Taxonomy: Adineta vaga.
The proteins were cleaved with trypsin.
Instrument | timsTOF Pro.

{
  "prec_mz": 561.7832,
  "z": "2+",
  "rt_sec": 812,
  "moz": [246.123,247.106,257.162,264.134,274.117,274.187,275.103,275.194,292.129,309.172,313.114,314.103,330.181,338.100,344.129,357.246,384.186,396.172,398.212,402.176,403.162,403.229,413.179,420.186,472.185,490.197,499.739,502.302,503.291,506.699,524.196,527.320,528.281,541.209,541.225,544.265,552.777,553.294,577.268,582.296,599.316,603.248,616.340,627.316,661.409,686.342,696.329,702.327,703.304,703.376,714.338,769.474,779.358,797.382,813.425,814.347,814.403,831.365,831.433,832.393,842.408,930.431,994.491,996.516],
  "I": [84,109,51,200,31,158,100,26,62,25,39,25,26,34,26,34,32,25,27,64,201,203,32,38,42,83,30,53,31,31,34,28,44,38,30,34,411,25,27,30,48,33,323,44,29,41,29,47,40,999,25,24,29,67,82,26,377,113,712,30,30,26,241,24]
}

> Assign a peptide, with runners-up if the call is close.
QYQSNVEVR (0.99)

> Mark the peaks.
257.162 (y2-NH3+), 264.134 (a2+), 274.117 (b2-H2O+), 274.187 (y2+), 275.103 (b2-NH3+), 292.129 (b2+), 402.176 (b3-H2O+), 403.162 (b3-NH3+), 403.229 (y3+), 420.186 (b3+), 490.197 (b4-NH3+), 502.302 (y4+), 552.777 (precursor-H2O++), 599.316 (y5-NH3+), 603.248 (b5-H2O+), 616.340 (y5+), 686.342 (y6-NH3+), 702.327 (b6-H2O+), 703.304 (b6-NH3+), 703.376 (y6+), 813.425 (y7-H2O+), 814.403 (y7-NH3+), 831.365 (b7-H2O+), 831.433 (y7+), 930.431 (b8-H2O+), 994.491 (y8+)

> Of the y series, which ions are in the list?
y2, y3, y4, y5, y6, y7 and y8.

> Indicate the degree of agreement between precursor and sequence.
A theoretical m/z of 561.7805 puts the error at +4.7 ppm.